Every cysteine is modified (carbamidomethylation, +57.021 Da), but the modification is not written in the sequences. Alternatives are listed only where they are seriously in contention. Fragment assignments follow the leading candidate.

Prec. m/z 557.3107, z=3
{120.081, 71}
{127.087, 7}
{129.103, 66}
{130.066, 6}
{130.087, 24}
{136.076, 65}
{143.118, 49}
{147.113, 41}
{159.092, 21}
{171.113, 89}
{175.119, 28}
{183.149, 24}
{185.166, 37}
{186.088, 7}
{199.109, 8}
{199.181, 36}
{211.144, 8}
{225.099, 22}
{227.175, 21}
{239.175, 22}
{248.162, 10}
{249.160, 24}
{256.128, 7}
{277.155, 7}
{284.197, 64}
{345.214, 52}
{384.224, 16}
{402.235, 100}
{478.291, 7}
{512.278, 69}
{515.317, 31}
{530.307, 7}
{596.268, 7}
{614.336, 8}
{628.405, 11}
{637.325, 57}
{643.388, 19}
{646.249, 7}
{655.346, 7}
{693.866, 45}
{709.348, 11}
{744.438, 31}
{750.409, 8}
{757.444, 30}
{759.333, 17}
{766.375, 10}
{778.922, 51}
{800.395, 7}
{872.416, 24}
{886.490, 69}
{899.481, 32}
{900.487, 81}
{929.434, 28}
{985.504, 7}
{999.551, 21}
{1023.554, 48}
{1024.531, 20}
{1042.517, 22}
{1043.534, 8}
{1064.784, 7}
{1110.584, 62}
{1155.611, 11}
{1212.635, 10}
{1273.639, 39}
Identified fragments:
129.103  y1-H2O
130.087  y1-NH3
136.076  Imm-Y
143.118  a2
147.113  y1
171.113  b2
199.109  int(PT)
199.181  int(LL-CO)
225.099  int(SH)
227.175  int(LL)
248.162  y2
249.160  y5-H2O²⁺
256.128  int(GPT)
277.155  int(LY)
284.197  b3
345.214  y3
384.224  y4-H2O
402.235  y4
512.278  y9²⁺
515.317  y5
628.405  y6
637.325  y11²⁺
693.866  y12²⁺
750.409  y13²⁺
757.444  y7
778.922  y14²⁺
886.490  y8
1023.554  y9
1042.517  b9
1110.584  y10
1155.611  b10
1273.639  y11
Top candidate: IGLLYSHEELLGPTK, 0.99
Mods: none | Formula: C77H124N18O23 | Calculated monoisotopic mass: 1668.9087 Da | Precursor error: +1.0 ppm | Share of listed intensity explained: 67% | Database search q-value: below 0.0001 | Species: Dreissena polymorpha

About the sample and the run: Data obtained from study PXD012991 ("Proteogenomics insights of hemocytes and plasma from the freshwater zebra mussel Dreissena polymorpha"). The sample was obtained from Dreissena polymorpha. Protease for the digest: trypsin. Instrument of acquisition: Q Exactive.